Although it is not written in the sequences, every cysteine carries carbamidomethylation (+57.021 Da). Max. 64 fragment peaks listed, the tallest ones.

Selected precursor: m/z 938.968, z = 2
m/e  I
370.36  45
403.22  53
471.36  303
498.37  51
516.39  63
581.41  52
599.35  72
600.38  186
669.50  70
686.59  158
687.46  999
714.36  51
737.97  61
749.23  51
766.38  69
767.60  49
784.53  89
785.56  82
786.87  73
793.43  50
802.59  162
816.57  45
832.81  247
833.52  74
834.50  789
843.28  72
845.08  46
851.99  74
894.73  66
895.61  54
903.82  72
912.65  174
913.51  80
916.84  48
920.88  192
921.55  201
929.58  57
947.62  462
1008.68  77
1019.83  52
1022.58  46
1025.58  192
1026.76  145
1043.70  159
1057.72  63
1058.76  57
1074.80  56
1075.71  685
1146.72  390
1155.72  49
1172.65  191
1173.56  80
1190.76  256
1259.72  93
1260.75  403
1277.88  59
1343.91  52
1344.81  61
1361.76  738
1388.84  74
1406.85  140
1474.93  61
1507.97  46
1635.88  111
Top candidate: SSIDITNAQLFSETQGR[Label:13C(6)15N(4)] (confidence 0.99)
Modifications: a heavy SILAC label on R17
Theoretical neutral mass: 1875.9202 Da
Bonds covered: 13 of 16
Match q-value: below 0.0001
Source protein: Phosphoribosylformylglycinamidine synthase subunit PurL (purL, A6QFS7)
Position in protein: 653-669
Order not shown by the fragments: I3-D4, G16-R17
Ions assigned: 370.36 (y3); 403.22 (b4); 471.36 (y4); 498.37 (b5-H2O); 516.39 (b5); 599.35 (b6-H2O); 600.38 (y5); 669.50 (y6-H2O); 687.46 (y6); 714.36 (b7-NH3); 737.97 (y13++); 784.53 (b8-H2O); 802.59 (b8); 816.57 (y7-H2O); 834.50 (y7); 851.99 (y15++); 912.65 (b9-H2O); 929.58 (y8-H2O); 947.62 (y8); 1025.58 (b10-H2O); 1026.76 (b10-H2O 13C); 1043.70 (b10); 1057.72 (y9-H2O); 1075.71 (y9); 1146.72 (y10); 1172.65 (b11-H2O); 1173.56 (b11-H2O 13C); 1190.76 (b11); 1259.72 (b12-H2O); 1260.75 (y11); 1277.88 (b12); 1343.91 (y12-H2O); 1344.81 (y12-NH3); 1361.76 (y12); 1388.84 (b13-H2O); 1406.85 (b13); 1474.93 (y13); 1507.97 (b14); 1635.88 (b15)

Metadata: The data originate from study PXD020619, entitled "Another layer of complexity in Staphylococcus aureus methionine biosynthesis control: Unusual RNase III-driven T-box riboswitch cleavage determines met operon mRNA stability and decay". Sample organism: Staphylococcus aureus subsp. aureus str. Newman. Proteins were digested with trypsin. Fragmentation mode: CID. Fragment tolerance: 0.5 m/z.